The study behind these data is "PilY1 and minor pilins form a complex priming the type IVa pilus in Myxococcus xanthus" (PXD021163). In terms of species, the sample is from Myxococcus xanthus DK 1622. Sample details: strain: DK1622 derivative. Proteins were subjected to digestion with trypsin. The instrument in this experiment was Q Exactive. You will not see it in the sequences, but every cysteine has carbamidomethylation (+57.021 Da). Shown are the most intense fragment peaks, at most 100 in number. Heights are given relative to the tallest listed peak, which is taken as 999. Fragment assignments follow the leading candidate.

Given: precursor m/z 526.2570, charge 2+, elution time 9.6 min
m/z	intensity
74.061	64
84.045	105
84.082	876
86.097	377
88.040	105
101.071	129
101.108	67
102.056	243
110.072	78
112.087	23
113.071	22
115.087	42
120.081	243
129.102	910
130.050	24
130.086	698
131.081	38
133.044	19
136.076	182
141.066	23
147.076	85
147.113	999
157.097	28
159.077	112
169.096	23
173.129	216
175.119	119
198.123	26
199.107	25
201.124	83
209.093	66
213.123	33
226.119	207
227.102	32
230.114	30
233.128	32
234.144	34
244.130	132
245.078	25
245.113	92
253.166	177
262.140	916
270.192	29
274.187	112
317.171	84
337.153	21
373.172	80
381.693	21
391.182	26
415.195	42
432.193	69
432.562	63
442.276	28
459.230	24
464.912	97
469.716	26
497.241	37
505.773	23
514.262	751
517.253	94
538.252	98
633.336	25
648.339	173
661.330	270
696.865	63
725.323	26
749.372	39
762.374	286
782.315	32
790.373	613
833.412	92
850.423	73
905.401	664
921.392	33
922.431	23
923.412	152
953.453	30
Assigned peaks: {"147.113": "y1 +K", "262.140": "y2 +D", "391.182": "y3 +E", "538.252": "y4 +F", "782.315": "y6 +ED", "469.716": "y7^2 +R", "270.192": "b2 +IR", "514.262": "b4 +ED", "661.330": "b5 +F", "790.373": "b6 +E", "905.401": "b7 +D", "129.102": "y1-H2O", "130.086": "y1-NH3", "244.130": "y2-H2O", "245.113": "y2-NH3", "373.172": "y3-H2O", "921.392": "y7-NH3", "253.166": "b2-NH3", "633.336": "a5", "762.374": "a6", "517.253": "precursor-H2O^2", "245.078": "internal-ED", "84.045": "imm. E-H2O", "84.082": "imm. K-NH3", "86.097": "imm. L/I", "88.040": "imm. D", "101.108": "imm. K", "102.056": "imm. E", "112.087": "imm. R-NH3", "120.081": "imm. F"}
Best hit: IREDFEDK
Reliability: 99%
Modifications: none; Precursor error: +1.2 ppm; Backbone bonds with an ion: 6 of 7; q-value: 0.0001; Protein's organism: Myxococcus xanthus; Residues the ladder does not order: E3-D4